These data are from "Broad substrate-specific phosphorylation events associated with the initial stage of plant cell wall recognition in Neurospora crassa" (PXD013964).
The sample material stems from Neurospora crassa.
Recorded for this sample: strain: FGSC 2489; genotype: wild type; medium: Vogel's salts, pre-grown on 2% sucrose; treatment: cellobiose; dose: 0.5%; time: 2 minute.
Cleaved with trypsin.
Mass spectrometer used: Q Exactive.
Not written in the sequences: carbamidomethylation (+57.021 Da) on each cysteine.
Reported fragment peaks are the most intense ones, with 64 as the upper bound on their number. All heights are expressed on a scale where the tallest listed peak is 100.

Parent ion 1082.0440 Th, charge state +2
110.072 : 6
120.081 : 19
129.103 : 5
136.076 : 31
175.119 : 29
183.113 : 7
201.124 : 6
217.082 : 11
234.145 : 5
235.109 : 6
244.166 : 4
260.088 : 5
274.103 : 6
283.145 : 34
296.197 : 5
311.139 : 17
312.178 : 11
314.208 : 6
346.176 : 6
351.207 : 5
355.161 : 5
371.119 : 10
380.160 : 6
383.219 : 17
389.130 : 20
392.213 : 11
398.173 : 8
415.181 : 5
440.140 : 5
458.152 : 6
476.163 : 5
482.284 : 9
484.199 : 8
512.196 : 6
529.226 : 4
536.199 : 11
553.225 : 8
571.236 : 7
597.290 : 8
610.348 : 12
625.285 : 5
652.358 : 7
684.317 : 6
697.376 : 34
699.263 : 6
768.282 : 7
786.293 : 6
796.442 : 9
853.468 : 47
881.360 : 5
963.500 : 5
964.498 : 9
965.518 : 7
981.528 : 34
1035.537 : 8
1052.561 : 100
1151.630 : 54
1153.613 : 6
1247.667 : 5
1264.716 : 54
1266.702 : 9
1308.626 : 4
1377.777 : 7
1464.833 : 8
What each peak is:
175.119 y1 +R
312.178 y2 +H
383.219 y3 +A
482.284 y4 +V
610.348 y6 +GA
697.376 y7 +S
796.442 y8 +V
853.468 y9 +G
981.528 y10 +Q
1052.561 y11 +A
1151.630 y12 +V
1264.716 y13 +L
1464.833 y15 +SI
311.139 b2 +YF
398.173 b3 +S
699.263 b6 +EGD
786.293 b7 +S
964.498 y10-NH3
1035.537 y11-NH3
380.160 b3-H2O
768.282 b7-H2O
881.360 b8-H2O
283.145 a2
183.113 SI-H2O internal
201.124 SI internal
217.082 SE internal
235.109 FS internal
260.088 GDS internal
274.103 SEG internal
296.197 SIL-H2O internal
314.208 SIL internal
389.130 SEGD internal
110.072 imm H
120.081 imm F
136.076 imm Y
Proposed sequence: YFSEGDSILVAQGVSGAVAHR
Probability correct: 99%
Next best: -
Precursor error: -1.0 ppm | Matched intensity: 78% | Backbone bonds with an ion: 16 of 20 | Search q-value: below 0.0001 | Protein's organism: Neurospora crassa | Measured neutral mass: 2162.073 Da | Order not shown by the fragments: Y1-F2, E4-D6, G16-A17